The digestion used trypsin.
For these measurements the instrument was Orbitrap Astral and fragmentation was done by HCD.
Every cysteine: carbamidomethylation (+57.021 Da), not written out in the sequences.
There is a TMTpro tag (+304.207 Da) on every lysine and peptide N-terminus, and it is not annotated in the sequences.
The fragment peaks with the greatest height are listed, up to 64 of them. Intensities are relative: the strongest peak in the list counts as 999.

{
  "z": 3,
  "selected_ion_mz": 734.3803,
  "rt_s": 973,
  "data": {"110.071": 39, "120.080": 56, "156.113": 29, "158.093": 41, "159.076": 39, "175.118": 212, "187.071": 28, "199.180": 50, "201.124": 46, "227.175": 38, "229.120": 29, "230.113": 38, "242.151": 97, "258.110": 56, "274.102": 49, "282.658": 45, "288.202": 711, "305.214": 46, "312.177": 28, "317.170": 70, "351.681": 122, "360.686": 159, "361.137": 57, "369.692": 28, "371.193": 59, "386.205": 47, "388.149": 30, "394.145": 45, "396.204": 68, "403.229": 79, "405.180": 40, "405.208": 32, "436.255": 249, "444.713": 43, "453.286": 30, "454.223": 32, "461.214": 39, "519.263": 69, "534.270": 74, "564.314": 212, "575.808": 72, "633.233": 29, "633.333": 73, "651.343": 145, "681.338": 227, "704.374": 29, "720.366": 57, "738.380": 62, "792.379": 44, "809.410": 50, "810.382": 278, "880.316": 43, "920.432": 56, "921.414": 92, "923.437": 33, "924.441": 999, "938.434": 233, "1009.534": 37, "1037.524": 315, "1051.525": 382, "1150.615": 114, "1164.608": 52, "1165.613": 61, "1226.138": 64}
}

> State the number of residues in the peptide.
Residue count: 16.

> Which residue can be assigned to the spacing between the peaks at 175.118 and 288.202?
The peaks are 113.084 apart, matching leucine or isoleucine (L/I) with residue mass 113.084.

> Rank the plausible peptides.
MQSSADLIIQEFMDLR
Est. probability: 99%

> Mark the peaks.
imm. F (120.08); y1-NH3 (158.09); int(SA) (159.08); y1 (175.12); int(AD) (187.07); int(LI-CO) (199.18); int(DL-CO) (201.12); int(LI) (227.18); int(DL) (229.12); int(QE-CO) (230.11); int(IQ) (242.15); int(QE) (258.11); int(SAD) (274.10); y2 (288.20); intact tag (305.21); int(SSAD) (361.14); int(IQE) (371.19); y3-NH3 (386.21); int(FMD) (394.15); y3 (403.23); b1 (436.26); y7-NH3(2+) (461.21); y4 (534.27); b2 (564.31); b3-H2O (633.33); b3 (651.34); y5 (681.34); b4-H2O (720.37); b4 (738.38); b5-NH3 (792.38); b5 (809.41); y6 (810.38); y7-H2O (920.43); y7-NH3 (921.41); b6 (924.44); y7 (938.43); a7 (1009.53); b7 (1037.52); y8 (1051.53); b8 (1150.62); y9 (1164.61); y9+i (1165.61)

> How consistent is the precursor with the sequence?
The expected m/z is 734.3804, making the error -0.1 ppm.

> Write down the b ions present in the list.
b1, b2, b3, b4, b5, b6, b7 and b8.